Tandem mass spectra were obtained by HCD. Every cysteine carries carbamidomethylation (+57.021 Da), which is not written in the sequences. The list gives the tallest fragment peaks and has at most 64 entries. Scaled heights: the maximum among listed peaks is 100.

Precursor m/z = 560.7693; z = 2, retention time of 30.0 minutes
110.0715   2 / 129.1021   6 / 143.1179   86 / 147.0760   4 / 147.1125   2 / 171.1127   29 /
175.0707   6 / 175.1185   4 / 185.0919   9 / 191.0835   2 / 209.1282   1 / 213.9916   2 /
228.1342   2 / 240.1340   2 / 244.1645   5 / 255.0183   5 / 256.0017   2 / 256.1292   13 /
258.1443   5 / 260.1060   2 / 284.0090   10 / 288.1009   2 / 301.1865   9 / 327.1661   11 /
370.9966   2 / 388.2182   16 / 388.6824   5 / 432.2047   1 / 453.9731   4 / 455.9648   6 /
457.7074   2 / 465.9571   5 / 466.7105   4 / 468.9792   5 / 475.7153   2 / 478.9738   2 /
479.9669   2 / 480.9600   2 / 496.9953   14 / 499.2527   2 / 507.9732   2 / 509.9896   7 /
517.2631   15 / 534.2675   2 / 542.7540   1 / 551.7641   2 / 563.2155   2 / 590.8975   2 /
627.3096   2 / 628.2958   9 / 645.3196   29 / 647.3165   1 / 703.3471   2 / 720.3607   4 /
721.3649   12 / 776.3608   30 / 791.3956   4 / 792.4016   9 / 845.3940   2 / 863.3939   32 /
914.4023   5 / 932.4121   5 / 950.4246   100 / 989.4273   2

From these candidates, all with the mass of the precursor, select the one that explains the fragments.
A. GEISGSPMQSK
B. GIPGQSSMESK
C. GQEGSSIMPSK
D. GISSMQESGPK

D
Matched ions (b and y): 2 for A, 5 for B, 1 for C and 13 for D.

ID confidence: 0.99
Interpreted peaks: {"147.11": "y1", "244.16": "y2", "301.19": "y3", "388.22": "y4", "517.26": "y5", "645.32": "y6", "776.36": "y7", "388.68": "y7^2+", "863.39": "y8", "950.42": "y9", "475.72": "y9^2+", "171.11": "b2", "258.14": "b3", "129.10": "y1-H2O", "499.25": "y5-H2O", "627.31": "y6-H2O", "628.30": "y6-NH3", "932.41": "y9-H2O", "466.71": "y9-H2O^2+", "240.13": "b3-H2O", "327.17": "b4-H2O", "143.12": "a2", "551.76": "prec-H2O^2+", "147.08": "internal SS-CO", "175.07": "internal SS", "260.11": "internal MQ"}